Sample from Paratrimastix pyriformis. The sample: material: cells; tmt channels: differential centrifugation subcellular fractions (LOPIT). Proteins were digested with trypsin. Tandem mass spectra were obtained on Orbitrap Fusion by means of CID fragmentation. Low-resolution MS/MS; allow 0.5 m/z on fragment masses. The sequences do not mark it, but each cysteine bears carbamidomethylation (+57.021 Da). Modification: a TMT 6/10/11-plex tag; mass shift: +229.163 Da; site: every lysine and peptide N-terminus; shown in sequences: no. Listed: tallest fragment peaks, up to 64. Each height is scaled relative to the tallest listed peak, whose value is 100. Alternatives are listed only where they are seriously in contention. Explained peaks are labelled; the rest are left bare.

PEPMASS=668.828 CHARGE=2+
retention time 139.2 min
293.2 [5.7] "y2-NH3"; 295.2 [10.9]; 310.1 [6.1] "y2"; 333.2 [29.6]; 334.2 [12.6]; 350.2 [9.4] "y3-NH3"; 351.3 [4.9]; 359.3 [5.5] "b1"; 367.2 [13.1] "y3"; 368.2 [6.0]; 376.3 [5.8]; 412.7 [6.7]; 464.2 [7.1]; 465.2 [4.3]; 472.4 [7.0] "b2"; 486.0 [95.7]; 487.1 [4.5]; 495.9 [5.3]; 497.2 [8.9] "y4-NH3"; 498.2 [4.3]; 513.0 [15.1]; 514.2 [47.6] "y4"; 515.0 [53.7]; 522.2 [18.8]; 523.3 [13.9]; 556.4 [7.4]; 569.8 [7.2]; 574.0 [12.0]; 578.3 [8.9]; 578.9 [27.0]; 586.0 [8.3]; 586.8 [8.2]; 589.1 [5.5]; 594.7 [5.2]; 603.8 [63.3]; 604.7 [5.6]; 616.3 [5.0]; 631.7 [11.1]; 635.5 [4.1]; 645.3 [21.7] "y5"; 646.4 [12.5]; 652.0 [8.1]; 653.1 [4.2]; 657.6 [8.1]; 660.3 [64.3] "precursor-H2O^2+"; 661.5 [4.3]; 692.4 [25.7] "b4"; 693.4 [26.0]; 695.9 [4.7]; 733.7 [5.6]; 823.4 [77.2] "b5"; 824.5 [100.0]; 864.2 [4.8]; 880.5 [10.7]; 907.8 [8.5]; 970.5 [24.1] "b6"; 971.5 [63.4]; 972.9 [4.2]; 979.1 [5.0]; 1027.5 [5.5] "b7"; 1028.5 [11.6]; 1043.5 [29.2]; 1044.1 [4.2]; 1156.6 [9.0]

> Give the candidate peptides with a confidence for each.
EIGYMFGQY - 99%

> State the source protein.
Glutamate dehydrogenase (PAPYR_6291, A0ABQ8UHX7), residues 173 to 181; number of other genes with the same peptide: 1.